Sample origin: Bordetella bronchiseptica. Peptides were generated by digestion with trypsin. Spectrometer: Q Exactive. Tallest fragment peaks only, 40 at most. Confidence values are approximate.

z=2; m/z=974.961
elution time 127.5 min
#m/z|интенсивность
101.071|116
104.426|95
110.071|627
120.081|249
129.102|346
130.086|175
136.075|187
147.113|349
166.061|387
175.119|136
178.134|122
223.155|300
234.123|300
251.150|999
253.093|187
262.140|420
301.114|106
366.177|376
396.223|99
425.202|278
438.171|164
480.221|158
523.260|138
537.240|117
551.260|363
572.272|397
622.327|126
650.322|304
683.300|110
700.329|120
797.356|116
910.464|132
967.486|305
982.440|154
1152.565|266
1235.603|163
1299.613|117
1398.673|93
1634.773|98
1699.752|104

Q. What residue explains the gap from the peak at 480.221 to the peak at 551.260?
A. The step is 71.039; alanine (A) has residue mass 71.037 and matches it.

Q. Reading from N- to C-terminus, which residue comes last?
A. Lysine (K)

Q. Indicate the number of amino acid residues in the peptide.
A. 17 residues in total.

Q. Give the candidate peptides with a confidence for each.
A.
- LHDNAVM(ox)GQGPLQFYDK	0.99

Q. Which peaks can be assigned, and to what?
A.
mz,ion
147.113,y1
262.140,y2
425.202,y3
572.272,y4
700.329,y5
910.464,y7
967.486,y8
1152.565,y10
1299.613,y11
1398.673,y12
251.150,b2
366.177,b3
480.221,b4
551.260,b5
650.322,b6
797.356,b7
982.440,b9
129.102,y1-H2O
130.086,y1-NH3
683.300,y5-NH3
1235.603,y11-CH4SO
1634.773,y15-CH4SO
223.155,a2
523.260,a5
622.327,a6
253.093,internal HD
301.114,internal DNA
396.223,internal QGPL
438.171,internal HDNA
101.071,Q immonium
110.071,H immonium
120.081,F immonium
136.075,Y immonium

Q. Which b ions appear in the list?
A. b2, b3, b4, b5, b6, b7 and b9.

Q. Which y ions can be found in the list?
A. y1, y2, y3, y4, y5, y7, y8, y10, y11 and y12.